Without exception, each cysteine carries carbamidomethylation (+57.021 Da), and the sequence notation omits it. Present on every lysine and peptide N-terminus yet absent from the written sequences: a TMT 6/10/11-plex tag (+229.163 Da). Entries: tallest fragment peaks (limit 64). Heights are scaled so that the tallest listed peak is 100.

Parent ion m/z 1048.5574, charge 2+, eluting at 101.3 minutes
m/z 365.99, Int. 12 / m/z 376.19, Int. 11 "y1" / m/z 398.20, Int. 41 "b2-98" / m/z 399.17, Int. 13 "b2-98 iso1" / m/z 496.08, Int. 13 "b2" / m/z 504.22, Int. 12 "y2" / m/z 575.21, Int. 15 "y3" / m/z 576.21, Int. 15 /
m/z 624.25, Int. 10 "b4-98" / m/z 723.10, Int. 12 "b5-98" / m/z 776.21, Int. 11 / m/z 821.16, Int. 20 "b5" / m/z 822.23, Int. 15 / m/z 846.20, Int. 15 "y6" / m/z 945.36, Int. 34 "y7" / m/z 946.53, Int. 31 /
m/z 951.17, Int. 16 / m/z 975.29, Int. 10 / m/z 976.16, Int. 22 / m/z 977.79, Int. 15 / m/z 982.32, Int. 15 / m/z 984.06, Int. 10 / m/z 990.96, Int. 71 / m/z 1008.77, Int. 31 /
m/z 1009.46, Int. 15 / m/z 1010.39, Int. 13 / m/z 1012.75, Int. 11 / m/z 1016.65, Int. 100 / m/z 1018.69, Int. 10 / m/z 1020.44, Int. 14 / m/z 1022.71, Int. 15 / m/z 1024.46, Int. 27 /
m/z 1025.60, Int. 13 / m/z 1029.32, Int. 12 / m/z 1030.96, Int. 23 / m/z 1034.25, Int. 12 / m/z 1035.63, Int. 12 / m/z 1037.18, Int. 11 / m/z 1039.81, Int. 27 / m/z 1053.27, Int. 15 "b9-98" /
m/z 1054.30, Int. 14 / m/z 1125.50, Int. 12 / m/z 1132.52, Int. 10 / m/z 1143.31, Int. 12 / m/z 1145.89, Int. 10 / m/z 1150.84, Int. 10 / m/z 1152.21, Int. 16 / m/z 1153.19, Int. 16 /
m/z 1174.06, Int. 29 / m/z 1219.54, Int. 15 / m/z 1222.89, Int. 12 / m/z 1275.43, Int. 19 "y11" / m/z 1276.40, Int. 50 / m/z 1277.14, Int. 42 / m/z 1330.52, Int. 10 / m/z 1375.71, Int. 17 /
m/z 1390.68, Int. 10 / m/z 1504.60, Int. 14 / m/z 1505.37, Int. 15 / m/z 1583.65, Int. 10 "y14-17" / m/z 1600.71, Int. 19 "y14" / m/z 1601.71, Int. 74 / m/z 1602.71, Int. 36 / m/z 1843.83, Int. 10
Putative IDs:
- VS(+79.97)PEVGSADVASIAQK (confidence 0.98)
PTMs: phosphorylation on S2
Monoisotopic mass: 2095.0968 Da
Mass error: +1.6 ppm
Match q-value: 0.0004
Protein: WASH complex subunit 2 (Washc2, Q6PGL7)
Residues: 746-761
Precursor neutral mass: 2095.100 Da
Residues whose order the peaks leave open: V1-S2, P3-V5, G6-D9, A11-I13

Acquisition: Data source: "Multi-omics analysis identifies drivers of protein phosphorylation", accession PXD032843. Organism: Mus musculus. Experimental condition: strain: Collaborative Cross strains (mixed in multiplex); material: liver; treatment: fasted 6 hours; extract: Fe-NTA phosphopeptide enrichment; multiplexed samples: male and female mice of 58 Collaborative Cross strains plus pooled reference. Digested with trypsin. The experiment used CID for fragmentation. MS2 resolution: low (0.5 m/z tolerance).